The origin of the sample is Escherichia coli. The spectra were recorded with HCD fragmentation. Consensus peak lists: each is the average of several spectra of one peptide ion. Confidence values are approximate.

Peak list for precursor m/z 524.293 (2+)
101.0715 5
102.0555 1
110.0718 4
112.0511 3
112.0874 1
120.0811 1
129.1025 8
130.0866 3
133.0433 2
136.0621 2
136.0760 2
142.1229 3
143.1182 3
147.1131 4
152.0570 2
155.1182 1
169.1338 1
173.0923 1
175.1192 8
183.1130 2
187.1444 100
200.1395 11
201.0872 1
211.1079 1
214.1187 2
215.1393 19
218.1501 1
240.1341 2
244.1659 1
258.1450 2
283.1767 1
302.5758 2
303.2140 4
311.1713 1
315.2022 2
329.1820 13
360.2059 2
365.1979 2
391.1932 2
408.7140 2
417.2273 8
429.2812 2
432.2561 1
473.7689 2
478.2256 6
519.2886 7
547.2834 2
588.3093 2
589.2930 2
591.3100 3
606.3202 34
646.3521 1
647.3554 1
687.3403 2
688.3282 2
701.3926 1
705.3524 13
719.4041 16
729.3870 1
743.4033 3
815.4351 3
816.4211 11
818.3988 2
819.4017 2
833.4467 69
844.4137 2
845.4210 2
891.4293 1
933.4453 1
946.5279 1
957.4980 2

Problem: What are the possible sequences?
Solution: TINLSSERK [0.99]

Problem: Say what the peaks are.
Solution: 102.0555 [immonium E], 112.0874 [immonium R-NH3], 129.1025 [y1-H2O], 130.0866 [y1-NH3], 147.1131 [y1], 187.1444 [a2], 215.1393 [b2], 303.2140 [y2], 311.1713 [b3-H2O], 329.1820 [b3], 360.2059 [y6^2+], 408.7140 [y7-NH3^2+], 417.2273 [y7^2+], 432.2561 [y3], 473.7689 [y8^2+], 519.2886 [y4], 588.3093 [y5-H2O], 589.2930 [y5-NH3], 606.3202 [y5], 701.3926 [y6-H2O], 719.4041 [y6], 815.4351 [y7-H2O], 816.4211 [y7-NH3], 833.4467 [y7], 946.5279 [y8]

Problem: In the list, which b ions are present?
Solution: b2 and b3.